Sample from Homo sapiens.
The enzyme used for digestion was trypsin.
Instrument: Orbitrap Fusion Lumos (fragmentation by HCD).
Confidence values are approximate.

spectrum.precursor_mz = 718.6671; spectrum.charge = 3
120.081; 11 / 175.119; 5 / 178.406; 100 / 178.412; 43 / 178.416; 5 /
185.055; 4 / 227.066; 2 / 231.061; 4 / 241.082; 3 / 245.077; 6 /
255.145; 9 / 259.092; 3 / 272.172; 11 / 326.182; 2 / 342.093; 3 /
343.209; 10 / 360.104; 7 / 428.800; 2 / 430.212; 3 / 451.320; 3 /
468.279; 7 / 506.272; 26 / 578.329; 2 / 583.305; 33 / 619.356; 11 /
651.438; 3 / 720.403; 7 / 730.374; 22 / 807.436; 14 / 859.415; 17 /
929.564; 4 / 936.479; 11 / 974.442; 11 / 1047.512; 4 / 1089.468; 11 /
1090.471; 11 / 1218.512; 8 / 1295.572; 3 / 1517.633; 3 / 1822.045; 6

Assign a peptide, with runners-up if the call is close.
  (tmtpro)-YDFEDDEESTIYAPR [99%]

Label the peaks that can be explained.
* 120.081 = imm. F
* 175.119 = y1
* 227.066 = internal ED-H2O
* 231.061 = internal DD
* 241.082 = internal EE-H2O
* 245.077 = internal ED
* 255.145 = y2-NH3
* 259.092 = internal EE
* 272.172 = y2
* 326.182 = y3-NH3
* 342.093 = internal EDD-H2O
* 343.209 = y3
* 360.104 = internal EDD
* 468.279 = b1
* 506.272 = y4
* 583.305 = b2
* 619.356 = y5
* 720.403 = y6
* 730.374 = b3
* 807.436 = y7
* 859.415 = b4
* 936.479 = y8
* 974.442 = b5
* 1047.512 = y9-H2O
* 1089.468 = b6
* 1090.471 = b6 isotope
* 1218.512 = b7
* 1295.572 = y11
* 1517.633 = b10-H2O